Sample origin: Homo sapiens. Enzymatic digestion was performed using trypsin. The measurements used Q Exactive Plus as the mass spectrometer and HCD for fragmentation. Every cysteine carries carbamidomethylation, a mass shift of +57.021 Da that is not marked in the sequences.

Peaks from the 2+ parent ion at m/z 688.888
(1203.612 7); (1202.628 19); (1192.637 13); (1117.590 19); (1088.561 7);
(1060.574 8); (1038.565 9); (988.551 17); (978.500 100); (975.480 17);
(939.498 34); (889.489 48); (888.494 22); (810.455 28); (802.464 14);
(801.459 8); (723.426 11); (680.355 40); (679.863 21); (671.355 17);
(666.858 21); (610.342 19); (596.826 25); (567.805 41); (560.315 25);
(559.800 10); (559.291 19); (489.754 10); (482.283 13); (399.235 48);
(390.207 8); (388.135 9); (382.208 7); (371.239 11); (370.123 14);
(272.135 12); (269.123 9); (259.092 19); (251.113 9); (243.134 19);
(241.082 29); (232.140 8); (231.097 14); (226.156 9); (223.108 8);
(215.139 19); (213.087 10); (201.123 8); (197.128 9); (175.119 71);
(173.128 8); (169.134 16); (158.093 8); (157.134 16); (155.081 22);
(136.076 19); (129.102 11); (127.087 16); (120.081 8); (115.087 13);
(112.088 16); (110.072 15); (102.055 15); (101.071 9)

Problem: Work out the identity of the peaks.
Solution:
y1 +R	175.119
y4 +GHL	482.283
y5 +Q	610.342
y6 +L	723.426
y7 +S	810.455
y8 +E	939.498
y9 +V	1038.565
y11 +GP	1192.637
y11^2	596.826
y1-NH3	158.093
y10-NH3^2	559.800
a2	157.134
immonium Q	101.071
immonium E	102.055
immonium H	110.072
immonium R-NH3	112.088

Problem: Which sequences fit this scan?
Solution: ALGPVESLQGHLR - 0.99

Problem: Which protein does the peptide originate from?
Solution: Lethal(2) giant larvae protein homolog 1 (LLGL1, Q15334), residues 194 to 206.

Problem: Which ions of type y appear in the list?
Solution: y1, y4, y5, y6, y7, y8, y9 and y11.

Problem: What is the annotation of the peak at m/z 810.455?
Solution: m/z 810.455: y7, the last 7 residues (SLQGHLR), charge 1+.

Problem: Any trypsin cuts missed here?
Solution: No missed sites.